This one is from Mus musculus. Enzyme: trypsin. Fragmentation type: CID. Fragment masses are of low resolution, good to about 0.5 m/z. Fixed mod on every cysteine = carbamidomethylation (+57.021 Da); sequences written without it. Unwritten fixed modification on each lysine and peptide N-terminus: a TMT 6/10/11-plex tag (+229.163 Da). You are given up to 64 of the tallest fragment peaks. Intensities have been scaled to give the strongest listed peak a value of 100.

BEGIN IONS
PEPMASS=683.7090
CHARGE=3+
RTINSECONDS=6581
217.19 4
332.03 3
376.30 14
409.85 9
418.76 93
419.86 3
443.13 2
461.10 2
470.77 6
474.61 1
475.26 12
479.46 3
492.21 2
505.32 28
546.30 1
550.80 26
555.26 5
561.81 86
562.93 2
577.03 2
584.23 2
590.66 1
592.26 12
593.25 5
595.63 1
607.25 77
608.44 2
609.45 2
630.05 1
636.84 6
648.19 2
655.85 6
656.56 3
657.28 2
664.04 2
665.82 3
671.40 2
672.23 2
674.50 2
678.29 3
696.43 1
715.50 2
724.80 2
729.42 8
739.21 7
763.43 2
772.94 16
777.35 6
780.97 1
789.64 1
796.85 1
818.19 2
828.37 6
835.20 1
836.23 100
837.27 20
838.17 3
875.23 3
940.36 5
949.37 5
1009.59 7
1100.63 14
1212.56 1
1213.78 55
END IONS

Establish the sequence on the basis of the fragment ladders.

The precursor at m/z 683.7090 with charge 3+ has a neutral mass of 2048.105 Da.

Beginning at water plus a proton (19.018), read the y ions from the C-terminus:
y1 376.30: +357.28 = K(+229.16)
y2 505.32: +129.02 = E
y3 592.26: +86.94 = S
y4 739.21: +146.95 = F
y5 836.23: +97.02 = P
y6 949.37: +113.14 = L/I
MH+ minus the last y ion: 1099.74 = an open gap

Start at 1.007 (a proton) and follow the b series from the N-terminus:
b ion 678.29: +677.28 = an open gap
b ion 777.35: +99.06 = V
b ion 940.36: +163.01 = Y
b ion 1100.63: +160.27 = C(+57.02)
b ion 1213.78: +113.15 = L/I

Putting the steps together: [677.28 Da]VYCLPFSEK. This is not a full sequence. L = Leu or Ile.

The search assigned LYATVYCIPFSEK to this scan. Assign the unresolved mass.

(+229.16)-LYAT accounts for the 677.28 gap (calc. 677.395).
Total: 2048.106 Da calculated, 2048.105 Da from the precursor.

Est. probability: 99%
Annotated peaks:
- 376.30: y1
- 409.85: y5-H2O^2+
- 418.76: y5^2+
- 470.77: b6^2+
- 475.26: y6^2+
- 505.32: y2
- 550.80: b7^2+
- 555.26: y7^2+
- 592.26: y3
- 593.25: y3 13C
- 607.25: b8^2+
- 636.84: y8^2+
- 655.85: b9^2+
- 678.29: b4
- 729.42: b10^2+
- 739.21: y4
- 777.35: b5
- 828.37: b12-H2O^2+
- 836.23: y5
- 837.27: y5 13C
- 940.36: b6
- 949.37: y6
- 1100.63: b7
- 1213.78: b8